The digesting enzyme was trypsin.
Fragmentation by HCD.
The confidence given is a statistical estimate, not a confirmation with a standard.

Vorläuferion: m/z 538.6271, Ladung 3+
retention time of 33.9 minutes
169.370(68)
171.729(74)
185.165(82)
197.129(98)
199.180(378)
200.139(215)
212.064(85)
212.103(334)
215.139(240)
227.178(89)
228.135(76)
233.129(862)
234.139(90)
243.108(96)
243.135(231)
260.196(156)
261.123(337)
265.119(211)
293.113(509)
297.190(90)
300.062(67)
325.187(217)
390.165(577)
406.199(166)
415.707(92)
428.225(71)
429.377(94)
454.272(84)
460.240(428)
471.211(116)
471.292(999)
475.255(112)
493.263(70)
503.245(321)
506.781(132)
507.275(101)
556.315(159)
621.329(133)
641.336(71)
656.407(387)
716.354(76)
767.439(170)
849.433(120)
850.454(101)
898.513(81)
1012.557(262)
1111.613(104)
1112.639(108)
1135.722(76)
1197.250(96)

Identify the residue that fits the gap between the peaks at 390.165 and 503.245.
The separation is 113.080, consistent with leucine or isoleucine (L/I) at residue mass 113.084.

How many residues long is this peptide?
The peptide is 14 residues long.

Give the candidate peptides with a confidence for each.
  PYEIVNNQGKPNIK (confidence 0.99)

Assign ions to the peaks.
200.139: int. NI-CO, 212.103: int. PN, 215.139: int. EI-CO, 228.135: int. NI, 233.129: a2, 243.108: int. NQ, 243.135: int. EI, 260.196: y2, 261.123: b2, 265.119: int. YE-CO, 293.113: int. YE, 325.187: int. PNI, 390.165: b3, 406.199: int. YEI, 428.225: int. NQGK, 454.272: y4-NH3, 471.292: y4, 475.255: a4, 503.245: b4, 506.781: y9^2, 556.315: y10^2, 656.407: y6, 716.354: b6, 767.439: y7-NH3, 898.513: y8, 1012.557: y9, 1111.613: y10

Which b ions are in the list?
b2, b3, b4 and b6.